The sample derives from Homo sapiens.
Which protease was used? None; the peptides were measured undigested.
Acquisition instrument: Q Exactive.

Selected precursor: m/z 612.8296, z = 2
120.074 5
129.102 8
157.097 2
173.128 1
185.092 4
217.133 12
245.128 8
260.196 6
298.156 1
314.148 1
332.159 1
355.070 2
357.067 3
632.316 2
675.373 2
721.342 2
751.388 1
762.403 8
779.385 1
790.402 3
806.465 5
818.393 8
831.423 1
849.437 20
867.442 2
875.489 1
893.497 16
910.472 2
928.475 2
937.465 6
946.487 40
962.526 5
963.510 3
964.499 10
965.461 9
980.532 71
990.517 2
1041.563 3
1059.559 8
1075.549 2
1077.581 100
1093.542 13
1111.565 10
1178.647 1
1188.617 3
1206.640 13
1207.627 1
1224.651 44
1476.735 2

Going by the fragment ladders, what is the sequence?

The precursor appears at m/z 612.8296 with charge 2+; its neutral mass is 1223.645 Da.

Stepping through the y ions from the C-terminus, beginning from water plus a proton (19.018):
y2 260.196: +241.178 = a gap, perhaps K + L/I
y ion 806.465: +546.269 = a gap that this step does not resolve
y ion 893.497: +87.032 = S
y ion 980.532: +87.035 = S
y ion 1077.581: +97.049 = P
Difference between MH+ and the last y ion: 147.07 = F

From the N-terminus, the b series, with one proton (1.007) as its origin:
b2 245.128: +244.121 = a gap, perhaps F + P, or L/I + M
b3 332.159: +87.031 = S
b ion 632.316: +300.157 = a gap that this step does not resolve
b ion 779.385: +147.069 = F
b ion 965.461: +186.076 = W
Step from the last b ion to MH+ less water: 241.18 = a gap, perhaps K + L/I

From b 632.316, y 806.465 and the neutral mass: 213.12 = a gap, perhaps G + R, or N + V

Together the steps give FPSS<gap 213.12>FW<gap 241.178>, with each open stretch written as its mass.

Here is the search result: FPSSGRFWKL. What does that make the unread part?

The gap of 213.12 is GR, calculated 213.123.
The gap of 241.178 is KL, calculated 241.179.
The peptide's calculated mass is 1223.645 Da.

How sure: 99%
Peaks accounted for: 157.097 (int(PS-CO)), 185.092 (int(PS)), 217.133 (a2), 245.128 (b2), 260.196 (y2), 314.148 (b3-H2O), 332.159 (b3), 632.316 (b6), 751.388 (a7), 779.385 (b7), 806.465 (y6), 875.489 (y7-H2O), 893.497 (y7), 937.465 (a8), 962.526 (y8-H2O), 963.510 (y8-NH3), 965.461 (b8), 980.532 (y8), 1075.549 (b9-H2O), 1077.581 (y9), 1224.651 (p)